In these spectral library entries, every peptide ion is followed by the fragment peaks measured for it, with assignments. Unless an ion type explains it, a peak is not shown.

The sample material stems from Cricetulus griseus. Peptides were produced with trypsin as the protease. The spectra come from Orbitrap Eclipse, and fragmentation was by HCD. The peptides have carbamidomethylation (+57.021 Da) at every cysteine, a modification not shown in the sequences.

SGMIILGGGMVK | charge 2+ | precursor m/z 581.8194
Mz 661.367 Int 100 y7
Mz 774.455 Int 88 y8
Mz 276.101 Int 65 b3
Mz 548.285 Int 63 y6
Mz 389.183 Int 40 b4
Mz 147.113 Int 37 y1
Mz 129.102 Int 32 y1-H2O
Mz 887.533 Int 25 y9
Mz 130.087 Int 20 y1-NH3
Mz 361.186 Int 19 a4
Mz 227.174 Int 11 int II
Mz 303.110 Int 11 int GGGM
Mz 502.263 Int 10 b5
Mz 246.180 Int 10 y2
Est. probability: 99%

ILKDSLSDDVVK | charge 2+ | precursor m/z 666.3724
Mz 553.289 Int 100 y10^2
Mz 977.477 Int 82 y9
Mz 1105.571 Int 55 y10
Mz 199.180 Int 47 a2
Mz 862.448 Int 38 y8
Mz 609.831 Int 36 y11^2
Mz 147.112 Int 32 y1
Mz 242.185 Int 17 int LK
Mz 227.175 Int 17 b2
Mz 246.181 Int 17 y2
Mz 662.331 Int 16 y6
Mz 959.455 Int 13 y9-H2O
Mz 544.780 Int 12 y10-NH3^2
Mz 987.508 Int 10 b9
Mz 345.249 Int 8 y3
Mz 1218.658 Int 8 y11
Mz 460.274 Int 8 y4
Mz 544.284 Int 7 y10-H2O^2
Mz 470.293 Int 7 b4
Est. probability: 99%

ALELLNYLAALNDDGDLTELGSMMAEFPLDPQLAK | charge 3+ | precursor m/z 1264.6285
Mz 556.344 Int 100 y5
Mz 881.508 Int 88 y8
Mz 1028.578 Int 43 y9
Mz 1228.654 Int 31 y11
Mz 1157.619 Int 25 y10
Mz 817.444 Int 21 b7
Mz 1359.695 Int 21 y12
Mz 1072.600 Int 18 b10
Mz 1001.570 Int 16 b9
Mz 671.372 Int 14 y6
Mz 800.416 Int 13 b7-NH3
Mz 1634.805 Int 11 y15
Mz 930.535 Int 11 b8
Mz 427.255 Int 10 b4
Mz 326.171 Int 10 int PLD
Mz 314.171 Int 9 b3
Mz 540.341 Int 9 b5
Mz 1055.581 Int 8 b10-NH3
Mz 1185.678 Int 8 b11
Mz 913.508 Int 8 b8-NH3
Mz 331.234 Int 8 y3
Mz 410.239 Int 7 int PQLA
Mz 339.203 Int 7 int PQL
Mz 1490.754 Int 7 y13
Mz 654.379 Int 6 b6
Mz 637.357 Int 6 b6-NH3
Mz 473.239 Int 5 int FPLD
Mz 664.370 Int 5 int PLDPQL
Mz 784.457 Int 5 y7
Mz 1747.877 Int 5 y16
Mz 391.196 Int 3 int LNY
Mz 789.455 Int 3 a7
Mz 356.216 Int 3 int LEL
Est. probability: 99%